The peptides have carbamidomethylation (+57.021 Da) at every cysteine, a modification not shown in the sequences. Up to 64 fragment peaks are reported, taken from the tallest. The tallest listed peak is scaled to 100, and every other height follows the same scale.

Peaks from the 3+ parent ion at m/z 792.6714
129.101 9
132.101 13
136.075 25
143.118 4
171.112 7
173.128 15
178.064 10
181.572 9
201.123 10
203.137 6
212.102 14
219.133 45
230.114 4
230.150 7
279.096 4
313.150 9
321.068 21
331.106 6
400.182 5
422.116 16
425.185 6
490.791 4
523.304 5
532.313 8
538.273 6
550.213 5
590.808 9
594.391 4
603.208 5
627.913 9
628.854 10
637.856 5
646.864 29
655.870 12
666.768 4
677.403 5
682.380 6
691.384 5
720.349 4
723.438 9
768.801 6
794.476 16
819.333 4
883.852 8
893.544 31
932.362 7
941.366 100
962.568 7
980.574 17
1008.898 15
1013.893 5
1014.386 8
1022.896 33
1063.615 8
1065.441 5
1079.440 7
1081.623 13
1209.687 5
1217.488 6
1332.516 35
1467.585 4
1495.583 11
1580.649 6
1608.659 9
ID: CCTKPESERMPCTEDYLSL [high]
Modifications: only the fixed ones | Monoisotopic mass: 2374.9902 Da | Error: +0.9 ppm | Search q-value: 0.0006 | Precursor neutral mass: 2374.992 Da | Peptide ends: one end was not made by the enzyme | Order not fixed by the main ion series: P5-C12
Annotation:
129.101 9 ?
132.101 13 y1
136.075 25 immonium Y
143.118 4 ?
171.112 7 ?
173.128 15 ?
178.064 10 ?
181.572 9 ?
201.123 10 y2-18
203.137 6 ?
212.102 14 ?
219.133 45 y2
230.114 4 ?
230.150 7 int. TK
279.096 4 int. DY
313.150 9 ?
321.068 21 b2
331.106 6 ?
400.182 5 ?
422.116 16 b3
425.185 6 ?
490.791 4 ?
523.304 5 ?
532.313 8 ?
538.273 6 ?
550.213 5 b4
590.808 9 ?
594.391 4 ?
603.208 5 int. PCTED
627.913 9 ?
628.854 10 ?
637.856 5 ?
646.864 29 ?
655.870 12 ?
666.768 4 ?
677.403 5 ?
682.380 6 ?
691.384 5 ?
720.349 4 ?
723.438 9 ?
768.801 6 b12^2
794.476 16 ?
819.333 4 b13^2
883.852 8 b14^2
893.544 31 ?
932.362 7 b15-18^2
941.366 100 b15^2
962.568 7 ?
980.574 17 ?
1008.898 15 ?
1013.893 5 b16-18^2
1014.386 8 b16-17^2
1022.896 33 b16^2
1063.615 8 ?
1065.441 5 ?
1079.440 7 b17^2
1081.623 13 ?
1209.687 5 ?
1217.488 6 ?
1332.516 35 ?
1467.585 4 ?
1495.583 11 ?
1580.649 6 ?
1608.659 9 ?

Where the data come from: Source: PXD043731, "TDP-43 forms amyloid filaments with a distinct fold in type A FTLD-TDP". organism=Homo sapiens. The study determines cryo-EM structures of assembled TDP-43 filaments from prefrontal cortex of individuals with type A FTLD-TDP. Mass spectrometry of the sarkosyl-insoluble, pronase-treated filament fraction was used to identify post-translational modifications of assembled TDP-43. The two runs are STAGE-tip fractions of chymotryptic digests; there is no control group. Enzymatic digestion was performed using chymotrypsin. Mass spectrometer Orbitrap Eclipse, fragmentation HCD.